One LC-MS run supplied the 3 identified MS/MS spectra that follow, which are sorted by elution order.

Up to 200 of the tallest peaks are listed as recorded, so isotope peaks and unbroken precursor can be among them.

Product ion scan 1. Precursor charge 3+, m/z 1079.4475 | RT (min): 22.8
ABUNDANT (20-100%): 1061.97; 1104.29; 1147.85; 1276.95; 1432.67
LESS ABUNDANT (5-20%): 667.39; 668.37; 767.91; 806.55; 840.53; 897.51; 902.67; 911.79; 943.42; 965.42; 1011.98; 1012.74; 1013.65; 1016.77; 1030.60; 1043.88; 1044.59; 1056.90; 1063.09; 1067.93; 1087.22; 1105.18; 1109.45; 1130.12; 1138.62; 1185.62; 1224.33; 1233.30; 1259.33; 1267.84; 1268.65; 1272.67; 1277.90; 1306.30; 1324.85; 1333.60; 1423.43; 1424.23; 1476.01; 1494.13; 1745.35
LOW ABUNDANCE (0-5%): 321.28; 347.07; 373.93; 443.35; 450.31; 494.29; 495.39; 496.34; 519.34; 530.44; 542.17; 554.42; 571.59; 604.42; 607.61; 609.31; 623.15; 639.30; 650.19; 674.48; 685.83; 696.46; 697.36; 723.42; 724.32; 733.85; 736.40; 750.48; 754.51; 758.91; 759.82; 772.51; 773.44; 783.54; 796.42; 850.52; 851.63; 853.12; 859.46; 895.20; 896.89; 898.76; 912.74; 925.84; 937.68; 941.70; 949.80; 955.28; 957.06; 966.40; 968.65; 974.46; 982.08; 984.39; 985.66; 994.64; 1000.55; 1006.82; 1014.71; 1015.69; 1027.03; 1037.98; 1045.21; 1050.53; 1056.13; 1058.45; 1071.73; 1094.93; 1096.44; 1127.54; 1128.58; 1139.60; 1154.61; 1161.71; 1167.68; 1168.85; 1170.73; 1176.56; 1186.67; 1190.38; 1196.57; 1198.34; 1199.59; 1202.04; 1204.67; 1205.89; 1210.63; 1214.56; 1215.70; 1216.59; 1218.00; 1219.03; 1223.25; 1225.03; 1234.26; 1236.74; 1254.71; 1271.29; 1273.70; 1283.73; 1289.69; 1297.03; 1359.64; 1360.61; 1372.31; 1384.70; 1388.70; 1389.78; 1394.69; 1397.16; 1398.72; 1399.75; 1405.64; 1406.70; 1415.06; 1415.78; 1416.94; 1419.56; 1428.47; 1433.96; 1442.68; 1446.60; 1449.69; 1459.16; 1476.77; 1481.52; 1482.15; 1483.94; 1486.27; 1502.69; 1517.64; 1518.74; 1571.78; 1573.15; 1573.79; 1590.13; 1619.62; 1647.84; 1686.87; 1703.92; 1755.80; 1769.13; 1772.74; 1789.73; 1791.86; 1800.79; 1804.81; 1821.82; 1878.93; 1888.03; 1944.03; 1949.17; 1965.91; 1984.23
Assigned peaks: [(321.28, "y3 +SSK"), (495.39, "y5 +SS"), (609.31, "y7 +GG"), (897.51, "y11"), (984.39, "y12 +S"), (1185.62, "y15 +GGS"), (1272.67, "y16 +S"), (1446.60, "y18 +SS"), (1821.82, "y23"), (911.79, "y23 2+"), (1011.98, "y25 2+ +SN"), (1104.29, "y27 2+ +PS"), (1147.85, "y28 2+ +S"), (1204.67, "y29 2+ +N"), (1276.95, "y31 2+ +SG"), (1476.01, "y35 2+"), (1590.13, "y37 2+ +DN"), (943.42, "b10"), (1030.60, "b11 +S"), (1214.56, "b13 +PS"), (1502.69, "b16 +SNS"), (1138.62, "y28-H2O 2+"), (667.39, "b7-H2O"), (1109.45, "b12-H2O"), (1224.33, "y30-H2O 2+ or y30-NH3 2+"), (1267.84, "y31-H2O 2+ or y31-NH3 2+"), (1423.43, "y34-H2O 2+ or y34-NH3 2+"), (1186.67, "y15 isotope"), (1273.70, "y16 isotope")]
What it could be:
- GDNSPTISGNSPSSNSSGGSSSSGGSSGGSSGGSSSSK (confidence 90%)

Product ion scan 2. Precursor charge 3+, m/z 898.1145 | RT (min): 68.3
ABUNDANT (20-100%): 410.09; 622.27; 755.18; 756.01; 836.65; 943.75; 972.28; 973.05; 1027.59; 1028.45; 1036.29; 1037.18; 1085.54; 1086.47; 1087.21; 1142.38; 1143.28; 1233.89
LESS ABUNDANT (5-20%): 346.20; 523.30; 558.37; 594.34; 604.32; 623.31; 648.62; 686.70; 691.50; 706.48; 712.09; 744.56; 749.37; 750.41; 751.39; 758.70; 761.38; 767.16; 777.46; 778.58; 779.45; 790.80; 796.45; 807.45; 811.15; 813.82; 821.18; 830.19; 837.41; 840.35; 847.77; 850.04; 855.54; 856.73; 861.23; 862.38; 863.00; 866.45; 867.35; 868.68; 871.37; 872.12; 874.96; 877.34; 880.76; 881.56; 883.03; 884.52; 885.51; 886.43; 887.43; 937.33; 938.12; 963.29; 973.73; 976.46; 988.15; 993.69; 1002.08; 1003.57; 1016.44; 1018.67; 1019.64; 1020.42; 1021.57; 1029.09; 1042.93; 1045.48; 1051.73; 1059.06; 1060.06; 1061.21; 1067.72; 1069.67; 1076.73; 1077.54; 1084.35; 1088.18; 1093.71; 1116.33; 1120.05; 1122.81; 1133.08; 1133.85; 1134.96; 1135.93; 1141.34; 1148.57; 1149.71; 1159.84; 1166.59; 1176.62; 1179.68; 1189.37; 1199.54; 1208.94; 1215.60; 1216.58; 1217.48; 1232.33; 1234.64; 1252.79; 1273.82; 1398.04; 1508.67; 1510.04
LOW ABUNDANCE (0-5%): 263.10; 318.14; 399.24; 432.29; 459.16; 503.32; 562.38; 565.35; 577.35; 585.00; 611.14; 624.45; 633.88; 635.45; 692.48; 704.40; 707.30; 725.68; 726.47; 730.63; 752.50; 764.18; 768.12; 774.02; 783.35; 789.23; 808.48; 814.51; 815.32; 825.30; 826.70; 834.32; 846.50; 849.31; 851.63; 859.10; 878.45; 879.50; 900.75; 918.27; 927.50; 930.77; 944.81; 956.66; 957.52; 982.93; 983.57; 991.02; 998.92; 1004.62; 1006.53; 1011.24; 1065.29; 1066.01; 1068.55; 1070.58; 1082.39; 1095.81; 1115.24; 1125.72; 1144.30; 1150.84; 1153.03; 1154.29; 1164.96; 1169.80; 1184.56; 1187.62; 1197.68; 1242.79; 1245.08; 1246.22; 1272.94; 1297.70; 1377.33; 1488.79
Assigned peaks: [(432.29, "y4"), (503.32, "y5 +A"), (1197.68, "y12"), (1508.67, "y15 +PDV"), (755.18, "y15 2+"), (836.65, "y16 2+ +Y"), (943.75, "y18 2+ +TI"), (972.28, "y19 2+ +G"), (1036.29, "y20 2+ +Q"), (1085.54, "y21 2+ +V"), (1142.38, "y22 2+ +L"), (1215.60, "y23 2+ +F"), (263.10, "b2 +M[+15.9949]D"), (410.09, "b3 +F"), (523.30, "b4 +L"), (622.27, "b5 +V"), (807.45, "b7 +QG"), (1021.57, "b9 +TI"), (1184.56, "b10 +Y"), (1273.82, "b24 2+"), (1003.57, "b9-H2O"), (1086.47, "b20-H2O 2+"), (623.31, "b5 isotope"), (808.48, "b7 isotope"), (1004.62, "b9-H2O isotope")]
What it could be:
- M[+15.9949]DFLVQGTIYPDVIESGHGNAATIK (confidence 99%)

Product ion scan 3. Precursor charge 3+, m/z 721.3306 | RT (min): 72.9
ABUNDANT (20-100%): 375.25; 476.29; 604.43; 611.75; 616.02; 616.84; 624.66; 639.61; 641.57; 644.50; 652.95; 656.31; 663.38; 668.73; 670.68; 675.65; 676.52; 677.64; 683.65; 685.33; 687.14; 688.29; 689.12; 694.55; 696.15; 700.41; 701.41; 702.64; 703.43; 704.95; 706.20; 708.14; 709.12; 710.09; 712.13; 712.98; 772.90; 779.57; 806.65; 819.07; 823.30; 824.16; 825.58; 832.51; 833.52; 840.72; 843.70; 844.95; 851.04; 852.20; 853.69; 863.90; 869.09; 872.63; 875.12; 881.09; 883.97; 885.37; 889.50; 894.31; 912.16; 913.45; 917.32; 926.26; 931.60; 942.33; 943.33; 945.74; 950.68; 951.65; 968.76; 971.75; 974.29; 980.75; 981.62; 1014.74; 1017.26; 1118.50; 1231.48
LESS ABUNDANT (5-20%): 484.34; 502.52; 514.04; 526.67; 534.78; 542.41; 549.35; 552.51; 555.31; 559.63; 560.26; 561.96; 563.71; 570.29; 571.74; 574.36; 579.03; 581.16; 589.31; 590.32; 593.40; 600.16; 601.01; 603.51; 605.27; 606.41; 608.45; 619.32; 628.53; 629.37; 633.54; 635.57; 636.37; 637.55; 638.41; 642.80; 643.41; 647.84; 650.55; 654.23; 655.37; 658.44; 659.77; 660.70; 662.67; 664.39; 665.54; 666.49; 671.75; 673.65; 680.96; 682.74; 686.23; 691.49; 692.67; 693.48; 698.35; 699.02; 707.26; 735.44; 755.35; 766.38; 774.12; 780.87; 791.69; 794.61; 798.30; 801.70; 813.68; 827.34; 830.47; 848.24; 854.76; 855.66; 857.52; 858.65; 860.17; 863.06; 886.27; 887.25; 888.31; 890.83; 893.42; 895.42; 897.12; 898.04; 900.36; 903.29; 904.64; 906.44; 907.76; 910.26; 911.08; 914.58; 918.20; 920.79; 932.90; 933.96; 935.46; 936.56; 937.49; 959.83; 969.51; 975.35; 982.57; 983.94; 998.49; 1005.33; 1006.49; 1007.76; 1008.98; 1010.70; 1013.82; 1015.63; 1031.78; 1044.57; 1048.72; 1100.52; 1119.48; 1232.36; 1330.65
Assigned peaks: [(375.25, "y3 +MPK"), (476.29, "y4 +T"), (832.51, "y7 +NLE"), (931.60, "y8 +V"), (1044.57, "y9 +L"), (852.20, "y15 2+"), (1005.33, "b10"), (1118.50, "b11 +I"), (1231.48, "b12 +L"), (1330.65, "b13 +V"), (779.57, "b15 2+ +NL"), (894.31, "b17 2+ +ET"), (833.52, "y7 isotope"), (1006.49, "b10 isotope"), (1119.48, "b11 isotope"), (1232.36, "b12 isotope")]
What it could be:
- TGEGDGDDEEILVNLETMPK (confidence 90%)

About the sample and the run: The specimen is from Clostridioides difficile 050-P50-2011. Sample details: material: cells (cytoplasmic proteome); genotype: wild type; treatment: low iron; dose: 0.2 µM iron; time: exponential growth phase; medium: Clostridium difficile minimal medium (CDMM). Enzymatic digestion was performed using trypsin. Run on LTQ Orbitrap Elite, fragmented with CID. Fragments were measured at unit resolution, so match them within 0.5 m/z.